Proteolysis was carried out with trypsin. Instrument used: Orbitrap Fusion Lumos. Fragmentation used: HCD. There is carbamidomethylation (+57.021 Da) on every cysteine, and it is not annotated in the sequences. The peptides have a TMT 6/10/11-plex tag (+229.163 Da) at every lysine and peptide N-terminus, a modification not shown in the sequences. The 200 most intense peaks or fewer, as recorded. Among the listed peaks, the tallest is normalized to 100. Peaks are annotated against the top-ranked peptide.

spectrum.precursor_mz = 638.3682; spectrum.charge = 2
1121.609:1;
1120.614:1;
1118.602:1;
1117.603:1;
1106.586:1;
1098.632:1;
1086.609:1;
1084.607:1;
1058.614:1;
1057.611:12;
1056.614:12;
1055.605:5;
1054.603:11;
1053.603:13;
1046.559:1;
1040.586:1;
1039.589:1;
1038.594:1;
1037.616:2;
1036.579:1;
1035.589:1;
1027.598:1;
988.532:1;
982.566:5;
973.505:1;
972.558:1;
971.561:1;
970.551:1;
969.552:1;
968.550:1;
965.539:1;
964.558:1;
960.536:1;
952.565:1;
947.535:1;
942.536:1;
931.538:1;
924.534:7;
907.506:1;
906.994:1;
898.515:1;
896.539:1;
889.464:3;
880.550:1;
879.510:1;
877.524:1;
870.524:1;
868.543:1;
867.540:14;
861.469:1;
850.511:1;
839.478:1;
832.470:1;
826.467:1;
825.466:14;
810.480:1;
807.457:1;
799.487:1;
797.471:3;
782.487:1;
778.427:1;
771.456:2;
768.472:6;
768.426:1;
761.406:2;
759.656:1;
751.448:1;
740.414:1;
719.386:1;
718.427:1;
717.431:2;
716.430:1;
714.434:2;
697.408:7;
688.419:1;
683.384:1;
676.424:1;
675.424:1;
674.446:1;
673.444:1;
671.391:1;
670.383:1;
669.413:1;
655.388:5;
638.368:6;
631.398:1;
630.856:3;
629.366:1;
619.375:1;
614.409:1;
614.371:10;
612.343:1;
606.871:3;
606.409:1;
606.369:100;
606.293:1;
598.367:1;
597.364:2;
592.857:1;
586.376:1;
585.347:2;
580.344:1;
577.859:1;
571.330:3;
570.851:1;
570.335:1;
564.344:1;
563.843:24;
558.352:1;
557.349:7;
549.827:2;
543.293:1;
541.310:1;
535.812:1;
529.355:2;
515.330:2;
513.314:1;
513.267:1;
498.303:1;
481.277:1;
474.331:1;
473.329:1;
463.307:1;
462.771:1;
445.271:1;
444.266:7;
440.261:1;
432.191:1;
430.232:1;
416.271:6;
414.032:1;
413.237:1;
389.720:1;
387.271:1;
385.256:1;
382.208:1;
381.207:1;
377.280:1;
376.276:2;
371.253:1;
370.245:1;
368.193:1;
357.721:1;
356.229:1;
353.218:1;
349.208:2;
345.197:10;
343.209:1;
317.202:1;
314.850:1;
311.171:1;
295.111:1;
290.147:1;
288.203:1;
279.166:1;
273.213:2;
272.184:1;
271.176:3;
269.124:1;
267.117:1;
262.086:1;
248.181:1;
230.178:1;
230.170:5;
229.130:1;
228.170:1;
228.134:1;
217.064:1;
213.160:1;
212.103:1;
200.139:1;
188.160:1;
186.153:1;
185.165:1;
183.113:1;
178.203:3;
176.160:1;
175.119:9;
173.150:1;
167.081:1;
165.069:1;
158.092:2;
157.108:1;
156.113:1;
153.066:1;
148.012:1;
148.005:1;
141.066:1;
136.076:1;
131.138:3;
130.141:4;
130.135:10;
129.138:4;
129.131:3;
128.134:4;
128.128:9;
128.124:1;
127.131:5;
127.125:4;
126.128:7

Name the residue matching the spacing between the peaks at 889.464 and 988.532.
Gap 99.068: valine (V), residue mass 99.068.

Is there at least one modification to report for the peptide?
Yes, the peptide is modified: oxidation on M5.

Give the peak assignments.
126.128,tag reporter
127.125,tag reporter
127.131,tag reporter
128.124,tag reporter
128.128,tag reporter
128.134,tag reporter
129.131,tag reporter
129.138,tag reporter
130.135,tag reporter
130.141,tag reporter
131.138,tag reporter
157.108,y1-H2O
158.092,y1-NH3
175.119,y1
230.170,cleaved tag
271.176,y2-NH3
288.203,y2
317.202,a1
345.197,b1
370.245,y3-NH3
387.271,y3
416.271,a2
444.266,b2
445.271,b2 isotope
498.303,y4-NH3
515.330,y4
529.355,a3
557.349,b3
558.352,b3 isotope
586.376,a4
598.367,y5-CH4SO
606.369,precursor-CH4SO++
606.871,precursor-CH4SO++ isotope
614.371,b4
629.366,precursor-H2O++
638.368,precursor++
655.388,y6-CH4SO
697.408,b5-CH4SO
719.386,y6
761.406,b5
768.472,y7-CH4SO
825.466,b6-CH4SO
826.467,b6-CH4SO isotope
832.470,y7
861.469,a6
867.540,y8-CH4SO
868.543,y8-CH4SO isotope
889.464,b6
924.534,b7-CH4SO
931.538,y8
960.536,a7
988.532,b7
1037.616,b8-CH4SO

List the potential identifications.
DVLGM[Oxidation]QVLR (confident)